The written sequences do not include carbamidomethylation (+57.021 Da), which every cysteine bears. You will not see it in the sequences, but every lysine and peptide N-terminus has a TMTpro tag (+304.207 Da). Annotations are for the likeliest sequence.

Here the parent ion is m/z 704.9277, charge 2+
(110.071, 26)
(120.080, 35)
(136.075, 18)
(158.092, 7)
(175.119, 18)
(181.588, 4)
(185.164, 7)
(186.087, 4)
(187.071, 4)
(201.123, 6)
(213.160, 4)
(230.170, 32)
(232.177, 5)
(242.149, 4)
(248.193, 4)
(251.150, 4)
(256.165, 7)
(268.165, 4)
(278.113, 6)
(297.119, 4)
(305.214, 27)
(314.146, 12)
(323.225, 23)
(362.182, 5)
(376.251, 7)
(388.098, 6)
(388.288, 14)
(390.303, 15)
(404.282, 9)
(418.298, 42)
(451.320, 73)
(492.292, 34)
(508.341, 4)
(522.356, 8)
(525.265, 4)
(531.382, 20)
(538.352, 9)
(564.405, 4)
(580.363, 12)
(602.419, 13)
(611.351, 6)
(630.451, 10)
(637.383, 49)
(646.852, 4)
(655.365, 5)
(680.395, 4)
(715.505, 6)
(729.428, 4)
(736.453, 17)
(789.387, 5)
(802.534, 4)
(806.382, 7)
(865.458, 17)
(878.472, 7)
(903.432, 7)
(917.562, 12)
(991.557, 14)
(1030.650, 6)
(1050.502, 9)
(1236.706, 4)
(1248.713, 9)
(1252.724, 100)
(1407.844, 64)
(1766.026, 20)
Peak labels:
- 175.119: y1 +R
- 492.292: y4 +LFG
- 878.472: y8
- 991.557: y9 +L
- 418.298: b1 +I
- 531.382: b2 +L
- 630.451: b3 +V
- 802.534: b5 +AT
- 917.562: b6 +N(+0.98)
- 1030.650: b7 +L
- 158.092: y1-NH3
- 362.182: y3-NH3
- 390.303: a1
- 120.080: imm. F
- 305.214: whole tag
Potential peptides: {"ILVATN(+0.98)LFGR": "99%"}
Modifications: deamidation on N6 | Elemental formula: C59[13C]7H110N14[15N]2O17 | Calculated mass: 1407.8410 Da | Backbone bonds with an ion: 7 of 9 | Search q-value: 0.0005 | Measured neutral mass: 1407.841 Da | Residues whose order the peaks leave open: A4-T5, F8-G9

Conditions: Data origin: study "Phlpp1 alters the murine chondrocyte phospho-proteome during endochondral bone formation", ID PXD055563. Sample organism: Mus musculus. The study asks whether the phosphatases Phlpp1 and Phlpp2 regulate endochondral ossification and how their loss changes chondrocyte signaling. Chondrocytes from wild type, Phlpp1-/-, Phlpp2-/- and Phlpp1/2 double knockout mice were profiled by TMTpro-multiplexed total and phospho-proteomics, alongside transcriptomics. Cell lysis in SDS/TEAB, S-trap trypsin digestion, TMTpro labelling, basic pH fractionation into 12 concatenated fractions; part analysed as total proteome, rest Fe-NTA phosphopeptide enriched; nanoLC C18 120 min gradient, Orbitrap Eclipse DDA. Experimental condition: material: chondrocytes; extract: total protein (unenriched); fraction: 08. The digest was prepared with trypsin.